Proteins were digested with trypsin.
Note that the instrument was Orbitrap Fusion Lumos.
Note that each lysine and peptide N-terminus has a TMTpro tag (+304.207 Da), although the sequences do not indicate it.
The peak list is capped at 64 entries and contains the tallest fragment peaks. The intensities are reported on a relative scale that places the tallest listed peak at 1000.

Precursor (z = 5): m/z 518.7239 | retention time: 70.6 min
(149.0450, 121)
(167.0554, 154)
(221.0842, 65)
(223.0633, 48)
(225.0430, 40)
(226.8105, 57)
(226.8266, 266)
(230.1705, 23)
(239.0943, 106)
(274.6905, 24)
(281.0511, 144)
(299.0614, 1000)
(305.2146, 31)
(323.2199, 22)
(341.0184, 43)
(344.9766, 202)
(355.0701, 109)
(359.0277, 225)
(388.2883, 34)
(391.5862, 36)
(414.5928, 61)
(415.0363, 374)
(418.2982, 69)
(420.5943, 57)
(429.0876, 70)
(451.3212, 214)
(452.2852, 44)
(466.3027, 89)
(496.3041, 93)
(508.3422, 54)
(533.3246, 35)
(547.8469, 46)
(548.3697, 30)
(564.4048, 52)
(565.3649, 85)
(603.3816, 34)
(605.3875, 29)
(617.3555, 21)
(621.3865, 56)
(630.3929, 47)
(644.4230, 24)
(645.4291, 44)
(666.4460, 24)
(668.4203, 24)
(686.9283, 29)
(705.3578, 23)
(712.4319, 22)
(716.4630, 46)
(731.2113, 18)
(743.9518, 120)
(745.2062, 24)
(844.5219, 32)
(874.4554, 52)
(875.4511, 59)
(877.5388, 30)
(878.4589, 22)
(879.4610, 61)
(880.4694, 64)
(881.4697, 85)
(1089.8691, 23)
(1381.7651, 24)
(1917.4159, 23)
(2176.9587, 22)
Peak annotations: 305.2146 tag ion, 391.5862 b(6)+++, 420.5943 b(7)+++, 451.3212 y(1), 466.3027 b(3)++, 496.3041 b(9)+++, 564.4048 y(2), 621.3865 b(7)-H2O++, 630.3929 b(7)++, 686.9283 b(8)++, 743.9518 b(9)++, 877.5388 y(5)
Sequences that fit:
#1 KGHIAGSINLLPSEIK [firm]
Modifications: only the fixed ones
Molecular formula: C99[13C]21H204N24[15N]6O31
Mass error: -0.2 ppm
Matched intensity: 16%
Backbone bonds with an ion: 8 of 15
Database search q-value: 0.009
Observed mass: 2588.583 Da
Order not shown by the fragments: K1-H3, I4-G6, P12-E14
Likely interfering peptide: LGLGAQFGGK [z=3] - 508.3422 y(2), 565.3649 y(3), 645.4291 b(4), 712.4319 y(4), 716.4630 b(5), 844.5219 b(6)